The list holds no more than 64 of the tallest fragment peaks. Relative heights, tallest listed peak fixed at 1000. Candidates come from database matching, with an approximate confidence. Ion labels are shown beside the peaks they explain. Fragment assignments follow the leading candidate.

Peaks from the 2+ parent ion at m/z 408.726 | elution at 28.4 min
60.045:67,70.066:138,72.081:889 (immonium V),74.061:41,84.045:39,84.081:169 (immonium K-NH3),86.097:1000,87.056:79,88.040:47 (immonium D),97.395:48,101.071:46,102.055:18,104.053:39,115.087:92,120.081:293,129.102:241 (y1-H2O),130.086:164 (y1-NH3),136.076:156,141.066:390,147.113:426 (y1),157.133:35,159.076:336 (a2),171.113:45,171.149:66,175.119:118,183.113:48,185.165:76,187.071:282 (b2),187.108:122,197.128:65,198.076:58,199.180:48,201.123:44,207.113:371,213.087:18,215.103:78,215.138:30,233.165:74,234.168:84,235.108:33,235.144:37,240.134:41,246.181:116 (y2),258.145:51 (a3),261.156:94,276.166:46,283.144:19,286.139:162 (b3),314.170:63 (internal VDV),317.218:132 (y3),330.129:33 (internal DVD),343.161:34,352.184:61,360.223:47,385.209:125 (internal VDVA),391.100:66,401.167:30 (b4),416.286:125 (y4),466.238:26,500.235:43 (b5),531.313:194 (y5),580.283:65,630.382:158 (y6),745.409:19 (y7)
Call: ADVDVAVK
Posterior probability: 0.99
Modified residues: none; Chemical formula: C35H61N9O13; Backbone bonds with an ion: 7 of 7; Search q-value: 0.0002; Protein match: Aldehyde dehydrogenase domain-containing protein (PLOB_00021531, A0ABN8NKE3); Protein positions: 87-94; Taxon: Porites lobata; Precursor neutral mass: 815.437 Da; Order not shown by the fragments: none

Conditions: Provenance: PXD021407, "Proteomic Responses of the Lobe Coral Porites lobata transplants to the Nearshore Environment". Material from Porites lobata was analysed. The sample: material: coral fragment; extract: host S9 post-mitochondrial protein fraction, tryptic digest. The sample was digested using trypsin. Precursors were fragmented using HCD; instrument: Q Exactive.